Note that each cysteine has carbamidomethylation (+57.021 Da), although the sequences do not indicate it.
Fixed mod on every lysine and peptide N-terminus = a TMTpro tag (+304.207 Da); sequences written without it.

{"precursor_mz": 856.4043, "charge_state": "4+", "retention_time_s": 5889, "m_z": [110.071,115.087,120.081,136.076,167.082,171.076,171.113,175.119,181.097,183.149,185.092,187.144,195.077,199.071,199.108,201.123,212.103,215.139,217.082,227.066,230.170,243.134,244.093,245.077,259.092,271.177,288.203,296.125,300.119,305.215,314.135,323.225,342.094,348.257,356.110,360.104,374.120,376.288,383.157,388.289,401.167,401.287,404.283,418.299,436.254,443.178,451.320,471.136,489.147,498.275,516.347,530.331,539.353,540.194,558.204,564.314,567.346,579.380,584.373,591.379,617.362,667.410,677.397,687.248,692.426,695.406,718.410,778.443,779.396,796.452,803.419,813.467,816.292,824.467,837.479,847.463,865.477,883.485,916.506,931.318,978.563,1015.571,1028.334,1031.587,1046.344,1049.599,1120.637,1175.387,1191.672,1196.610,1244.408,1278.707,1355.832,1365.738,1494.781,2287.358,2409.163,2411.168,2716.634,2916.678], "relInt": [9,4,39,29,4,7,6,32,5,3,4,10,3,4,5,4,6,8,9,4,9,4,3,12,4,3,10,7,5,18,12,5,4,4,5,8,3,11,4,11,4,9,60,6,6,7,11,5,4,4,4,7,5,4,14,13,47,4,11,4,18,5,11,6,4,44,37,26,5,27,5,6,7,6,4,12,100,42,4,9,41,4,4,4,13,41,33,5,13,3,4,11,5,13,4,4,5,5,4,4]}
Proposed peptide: VYQTSPTDEDEEDDESSAAALFTSELLR
Chance of being right: 99%
Modified residues: only the fixed ones | Calculated monoisotopic mass: 3421.5857 Da | Intensity explained: 77% | Bonds covered: 20 of 27 | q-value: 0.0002 | Source protein: non-specific serine/threonine protein kinase (Tnik, A0A0G2K490) | Protein positions: 981-1008 | Species: Rattus norvegicus | Stretches of unproven order: P6-D8, E9-D14
Explained peaks: 120.08 imm. F | 136.08 imm. Y | 167.08 int SP-H2O | 171.11 int PT-CO | 175.12 y1 | 181.10 int PT-H2O | 185.09 int SP | 199.07 int TD-H2O | 199.11 int PT | 215.14 int EL-CO | 217.08 int TD | 227.07 int DE-H2O | 243.13 int EL | 245.08 int DE | 259.09 int EE | 271.18 y2-NH3 | 288.20 y2 | 296.13 int PTD-H2O | 305.22 whole tag | 314.14 int PTD | 342.09 int DED-H2O | 356.11 int EDE-H2O | 360.10 int DED | 374.12 int EDE | 376.29 a1 | 401.17 int SPTD | 401.29 y3 | 404.28 b1 | 443.18 int PTDE | 489.15 int DEDE | 530.33 y4 | 539.35 a2 | 558.20 int PTDED | 567.35 b2 | 617.36 y5 | 667.41 a3 | 677.40 b3-H2O | 687.25 int PTDEDE | 695.41 b3 | 718.41 y6 | 778.44 b4-H2O | 796.45 b4 | 847.46 y7-H2O | 865.48 y7 | 883.49 b5 | 978.56 y8 | 1031.59 y9-H2O | 1049.60 y9 | 1120.64 y10 | 1191.67 y11 | 1196.61 b8 | 1278.71 y12 | 1365.74 y13 | 1494.78 y14

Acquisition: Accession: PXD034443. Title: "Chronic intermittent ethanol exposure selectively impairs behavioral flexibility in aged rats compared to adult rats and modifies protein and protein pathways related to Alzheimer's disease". The sample material stems from Rattus norvegicus. Sample details: material: hippocampus; time: young adult (8 weeks old at start); tmt mix: ethanol gavage and water gavage rats; fraction: 14. Protease: trypsin. The data come from Q Exactive HF.